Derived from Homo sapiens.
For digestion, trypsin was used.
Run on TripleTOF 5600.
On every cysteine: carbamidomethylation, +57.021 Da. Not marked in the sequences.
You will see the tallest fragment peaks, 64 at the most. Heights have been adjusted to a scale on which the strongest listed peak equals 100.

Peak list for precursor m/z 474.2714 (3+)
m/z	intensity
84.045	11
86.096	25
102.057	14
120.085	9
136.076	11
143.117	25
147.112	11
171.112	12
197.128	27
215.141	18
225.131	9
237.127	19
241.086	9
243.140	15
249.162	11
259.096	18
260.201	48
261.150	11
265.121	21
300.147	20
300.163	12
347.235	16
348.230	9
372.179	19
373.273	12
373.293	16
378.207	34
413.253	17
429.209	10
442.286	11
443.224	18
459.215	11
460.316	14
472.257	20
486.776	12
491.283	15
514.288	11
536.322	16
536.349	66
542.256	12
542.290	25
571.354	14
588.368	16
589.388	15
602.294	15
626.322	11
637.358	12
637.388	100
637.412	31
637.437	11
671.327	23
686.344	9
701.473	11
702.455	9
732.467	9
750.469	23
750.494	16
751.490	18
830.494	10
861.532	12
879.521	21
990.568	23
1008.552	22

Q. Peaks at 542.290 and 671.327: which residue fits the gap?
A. The step is 129.037; glutamate (E) has residue mass 129.043 and matches it.

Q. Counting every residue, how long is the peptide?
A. Residue count: 12.

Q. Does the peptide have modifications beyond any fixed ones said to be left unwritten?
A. Negative.

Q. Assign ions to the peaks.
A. {"y(1) +K": 147.11, "y(2) +I": 260.20, "y(4) +YI": 536.35, "y(5) +T": 637.39, "y(6) +L": 750.47, "y(7) +E": 879.52, "y(8) +E": 1008.55, "b(2) +AV": 171.11, "b(5) +EIE": 542.29, "b(6) +E": 671.33, "y(6)-H2O": 732.47, "y(8)-H2O": 990.57, "a(2)": 143.12, "a(5)": 514.29, "internal EIE": 372.18, "internal LTYI": 491.28, "imm(E-H2O)": 84.05, "imm(L/I)": 86.10, "imm(Y)": 136.08}

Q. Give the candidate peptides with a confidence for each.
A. {"AVEIEELTYIIK": "99%"}

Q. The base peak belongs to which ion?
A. For m/z 637.388, the assignment is y(5): the last 5 residues (TYIIK), charge 1+.

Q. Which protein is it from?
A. Syntaxin-5 (STX5, Q13190), residues 129 to 140.

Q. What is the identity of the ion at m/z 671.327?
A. Ion b(6) is the peak at m/z 671.327: the first 6 residues (AVEIEE), charge 1+.

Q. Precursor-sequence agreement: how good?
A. The calculated m/z is 474.2693, so the error is +4.4 ppm.